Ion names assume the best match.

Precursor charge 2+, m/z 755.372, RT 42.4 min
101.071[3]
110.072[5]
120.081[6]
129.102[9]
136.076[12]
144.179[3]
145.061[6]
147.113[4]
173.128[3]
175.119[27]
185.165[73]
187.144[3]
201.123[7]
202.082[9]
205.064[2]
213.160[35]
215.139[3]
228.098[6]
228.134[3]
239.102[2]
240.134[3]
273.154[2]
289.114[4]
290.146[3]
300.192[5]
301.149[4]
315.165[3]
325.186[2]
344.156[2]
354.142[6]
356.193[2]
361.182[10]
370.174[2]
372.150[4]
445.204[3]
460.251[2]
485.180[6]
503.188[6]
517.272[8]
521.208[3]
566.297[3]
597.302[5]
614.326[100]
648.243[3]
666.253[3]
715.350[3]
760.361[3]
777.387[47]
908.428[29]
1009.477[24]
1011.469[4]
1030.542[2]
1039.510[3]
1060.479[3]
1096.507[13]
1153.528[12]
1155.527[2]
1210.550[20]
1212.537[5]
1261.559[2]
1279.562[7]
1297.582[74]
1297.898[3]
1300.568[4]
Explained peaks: 175.119 is y(1); 290.146 is y(2); 361.182 is y(3); 460.251 is y(4); 517.272 is y(5); 777.387 is y(7); 908.428 is y(8); 1009.477 is y(9); 1096.507 is y(10); 1153.528 is y(11); 1210.550 is y(12); 1297.582 is y(13); 213.160 is b(2); 300.192 is b(3); 344.156 is y(3)-NH3; 760.361 is y(7)-NH3; 1279.562 is y(13)-H2O; 715.350 is b(8)-H2O; 185.165 is a(2); 145.061 is internal SG; 173.128 is internal LS-CO; 201.123 is internal LS; 202.082 is internal SGG; 228.134 is internal GVA; 289.114 is internal SGGS; 315.165 is internal LSGG; 120.081 is imm F
Match: VLSGGSTMFP(ox)GVADR (55%); else VLSGGSTM(ox)FPGVADR (45%)

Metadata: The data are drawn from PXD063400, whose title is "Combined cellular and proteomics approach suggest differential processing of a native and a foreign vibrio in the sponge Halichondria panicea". Recorded for this sample: organism: Halichondria panicea; material: dissociated sponge cells. Cleavage enzyme: trypsin. Spectra were acquired by HCD fragmentation; the instrument was Q Exactive Plus.